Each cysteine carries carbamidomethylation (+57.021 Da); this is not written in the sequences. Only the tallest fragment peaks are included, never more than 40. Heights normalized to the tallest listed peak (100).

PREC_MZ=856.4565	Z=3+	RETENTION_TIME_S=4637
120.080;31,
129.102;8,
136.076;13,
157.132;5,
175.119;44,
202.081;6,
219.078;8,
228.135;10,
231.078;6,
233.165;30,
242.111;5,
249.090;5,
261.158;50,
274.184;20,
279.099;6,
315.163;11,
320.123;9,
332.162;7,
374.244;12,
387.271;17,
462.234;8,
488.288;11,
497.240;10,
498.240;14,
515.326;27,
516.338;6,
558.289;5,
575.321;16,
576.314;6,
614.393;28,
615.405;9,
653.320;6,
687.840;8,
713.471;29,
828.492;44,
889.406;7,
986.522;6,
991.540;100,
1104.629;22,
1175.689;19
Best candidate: LFINSPGGSLSATM[Oxidation]AIYDVVQLVR [99%]
Modifications: oxidation on M14
Molecular formula: C115H187N29O35S
Precursor mass error: +0.5 ppm
Intensity explained: 86%
Cleavages seen: 15 of 23
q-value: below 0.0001
Measured neutral mass: 2566.348 Da
Residues the ladder does not order: L1-F2, P6-L10, S11-M14
Ions assigned:
y8 991.54
b2 261.16
y1 175.12
y7 828.49
Imm-F 120.08
a2 233.17
y6 713.47
y5 614.39
y4 515.33
y9 1104.63
y2 274.18
y10 1175.69
y3 387.27
b5 575.32
Imm-Y 136.08
b3 374.24
b4 488.29
int(IN) 228.14
int(FINS) 462.23
int(M[Oxidation]A) 219.08
int(M[Oxidation]AI) 332.16
int(TM[Oxidation]-H2O) 231.08
int(NS) 202.08
int(YD) 279.10
b10 986.52
int(SPG) 242.11
b5-NH3 558.29
int(TM[Oxidation]) 249.09

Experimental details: Organism: Arabidopsis thaliana. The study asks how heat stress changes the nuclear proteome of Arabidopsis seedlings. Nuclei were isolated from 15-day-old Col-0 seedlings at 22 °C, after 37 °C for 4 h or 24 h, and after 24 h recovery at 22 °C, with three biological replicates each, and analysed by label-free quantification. The sample: strain: Col-0; material: seedling nuclei; time: 15-day-old seedlings; medium: MS medium with 1% sucrose; extract: nuclear protein extract. Proteins were digested with trypsin. The mass spectrometer was Q Exactive Plus.